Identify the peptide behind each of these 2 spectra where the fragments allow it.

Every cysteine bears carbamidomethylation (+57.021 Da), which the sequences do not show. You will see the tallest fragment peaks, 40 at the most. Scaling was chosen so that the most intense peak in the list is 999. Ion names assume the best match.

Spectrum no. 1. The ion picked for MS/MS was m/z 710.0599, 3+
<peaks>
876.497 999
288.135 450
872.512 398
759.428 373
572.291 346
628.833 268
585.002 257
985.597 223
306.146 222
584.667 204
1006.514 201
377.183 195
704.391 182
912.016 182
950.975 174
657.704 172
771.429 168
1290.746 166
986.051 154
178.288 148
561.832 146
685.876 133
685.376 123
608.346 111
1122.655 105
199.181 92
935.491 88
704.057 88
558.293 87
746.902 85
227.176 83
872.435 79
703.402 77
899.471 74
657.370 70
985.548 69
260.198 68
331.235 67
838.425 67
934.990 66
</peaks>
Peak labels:
mz,ion
199.181,internal-LI-CO
227.176,internal-LI
260.198,y2
288.135,b3-H2O
306.146,b3
331.235,y3
377.183,b4
561.832,y10++
572.291,b11++
608.346,y17+++
628.833,b12++
657.370,y18+++
685.376,b13++
685.876,b13++ M+1
704.057,p-H2O+++
704.391,p-NH3+++
759.428,y7
771.429,y14++
838.425,b8
872.512,y8
876.497,y16++
899.471,b17++
912.016,y17++
934.990,b18++
935.491,b18++ M+1
985.548,y18++
985.597,y9
986.051,y18++ M+1
1006.514,b10
1122.655,y10
1290.746,y12
ID: ASFAPLHNPAHLIGIEEALK
Confidence: firm
Theoretical neutral mass: 2127.1477 Da | Matched intensity: 82% | Cleavages seen: 11 of 19 | Protein: Acetate kinase (ackA, P0A6A5)

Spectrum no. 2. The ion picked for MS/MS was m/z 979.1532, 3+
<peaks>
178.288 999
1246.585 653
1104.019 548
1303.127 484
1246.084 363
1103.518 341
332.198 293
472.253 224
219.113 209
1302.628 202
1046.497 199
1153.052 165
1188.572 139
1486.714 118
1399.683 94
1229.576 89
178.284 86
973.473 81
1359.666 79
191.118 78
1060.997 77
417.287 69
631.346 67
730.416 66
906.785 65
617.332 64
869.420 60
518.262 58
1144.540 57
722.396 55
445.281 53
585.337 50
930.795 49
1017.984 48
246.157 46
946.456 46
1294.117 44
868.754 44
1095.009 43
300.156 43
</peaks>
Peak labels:
mz,ion
191.118,a2
219.113,b2
246.157,y2
300.156,internal-IDA
332.198,b3
417.287,a4
445.281,b4
472.253,y4
585.337,y5
631.346,b6
722.396,y6
730.416,b7
868.754,y23+++
946.456,y16++
973.473,p-NH3+++
1017.984,y17++
1046.497,y18++
1095.009,y19-NH3++
1103.518,y19++
1104.019,y19++ M+1
1144.540,y20-NH3++
1153.052,y20++
1188.572,y21++
1229.576,y10
1246.084,y22++
1246.585,y22++ M+1
1294.117,y23-NH3++
1302.628,y23++
1303.127,y23++ M+1
1399.683,y12
1486.714,y13
ID: FAIIDAVNGE(+14.02)EYLSGLAECFHLPEAR
Confidence: fair
Runners-up: FAIIDAVNGEE(+14.02)YLSGLAECFHLPEAR - speculative
The site of the modification is ambiguous.
Protein: Acetate kinase (ackA, P0A6A5)

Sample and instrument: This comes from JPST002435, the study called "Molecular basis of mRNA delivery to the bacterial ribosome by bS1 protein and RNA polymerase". The sample was obtained from Escherichia coli. Peptides were generated by digestion with trypsin. The mass spectrometer used was Orbitrap Fusion Lumos, with HCD as the fragmentation method.